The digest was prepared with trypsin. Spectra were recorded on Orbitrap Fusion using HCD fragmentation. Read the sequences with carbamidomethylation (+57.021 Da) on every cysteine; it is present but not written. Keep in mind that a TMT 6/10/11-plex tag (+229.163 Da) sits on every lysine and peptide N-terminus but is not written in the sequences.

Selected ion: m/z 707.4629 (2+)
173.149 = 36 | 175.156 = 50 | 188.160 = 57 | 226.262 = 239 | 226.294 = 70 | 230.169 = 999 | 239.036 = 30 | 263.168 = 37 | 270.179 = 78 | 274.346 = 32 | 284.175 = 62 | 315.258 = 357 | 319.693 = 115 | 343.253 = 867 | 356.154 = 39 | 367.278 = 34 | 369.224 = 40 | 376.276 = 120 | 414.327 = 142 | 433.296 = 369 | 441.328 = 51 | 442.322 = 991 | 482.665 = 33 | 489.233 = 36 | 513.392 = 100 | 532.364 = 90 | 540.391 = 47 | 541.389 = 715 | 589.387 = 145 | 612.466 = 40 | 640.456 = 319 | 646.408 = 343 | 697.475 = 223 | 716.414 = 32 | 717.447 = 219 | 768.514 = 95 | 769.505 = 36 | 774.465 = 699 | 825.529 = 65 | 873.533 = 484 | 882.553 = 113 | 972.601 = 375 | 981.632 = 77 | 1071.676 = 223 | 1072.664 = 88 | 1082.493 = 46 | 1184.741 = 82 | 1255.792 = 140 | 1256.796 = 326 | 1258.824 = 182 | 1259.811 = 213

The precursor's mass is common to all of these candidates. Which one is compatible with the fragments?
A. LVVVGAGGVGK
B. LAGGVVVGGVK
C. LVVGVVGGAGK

A, namely LVVVGAGGVGK. The b and y ions that match come to 19 for A, 7 for B and 11 for C.

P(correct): 99%
Matched peaks: 230.169 (whole tag); 442.322 (b2); 343.253 (b1); 541.389 (b3); 774.465 (y7); 873.533 (y8); 972.601 (y9); 433.296 (y2); 315.258 (a1); 646.408 (y5); 640.456 (b4); 1071.676 (y10); 697.475 (b5); 717.447 (y6); 589.387 (y4); 414.327 (a2); 376.276 (y1); 882.553 (b8); 513.392 (a3); 768.514 (b6); 532.364 (y3); 981.632 (b9); 825.529 (b7); 612.466 (a4)